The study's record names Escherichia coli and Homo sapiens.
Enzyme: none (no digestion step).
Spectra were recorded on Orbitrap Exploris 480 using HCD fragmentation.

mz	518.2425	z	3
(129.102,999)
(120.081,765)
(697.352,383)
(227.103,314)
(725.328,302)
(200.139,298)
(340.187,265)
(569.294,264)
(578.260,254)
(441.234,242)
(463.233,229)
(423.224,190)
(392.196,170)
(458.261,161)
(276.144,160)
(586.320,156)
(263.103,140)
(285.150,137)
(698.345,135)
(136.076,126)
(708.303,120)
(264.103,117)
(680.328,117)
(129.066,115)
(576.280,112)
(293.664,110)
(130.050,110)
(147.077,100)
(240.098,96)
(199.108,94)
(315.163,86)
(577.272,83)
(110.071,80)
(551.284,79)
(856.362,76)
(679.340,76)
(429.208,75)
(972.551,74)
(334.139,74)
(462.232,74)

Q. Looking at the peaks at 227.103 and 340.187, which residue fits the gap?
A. Measured gap 113.084 versus residue mass 113.084: a match to leucine or isoleucine (L/I).

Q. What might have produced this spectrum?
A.
1) PELTQQMFDAKNM | 99%

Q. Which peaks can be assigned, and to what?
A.
ion	m/z
Imm-F	120.08
a2	199.11
int. AK	200.14
b2	227.10
int. FD	263.10
y2	264.10
int. DAK	315.16
int. FDA	334.14
b3	340.19
y3	392.20
b4-H2O	423.22
int. DAKN	429.21
b4	441.23
int. FDAK	462.23
y4	463.23
b5-H2O	551.28
b5	569.29
y5	578.26
b6-H2O	679.34
b6-NH3	680.33
b6	697.35
y6-NH3	708.30
y6	725.33
y7	856.36

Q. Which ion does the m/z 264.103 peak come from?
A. m/z 264.103 represents y2, namely the last 2 residues (NM), charge 1+.

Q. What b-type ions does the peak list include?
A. b2, b3, b4, b5 and b6.

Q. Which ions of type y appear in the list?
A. y2, y3, y4, y5, y6 and y7.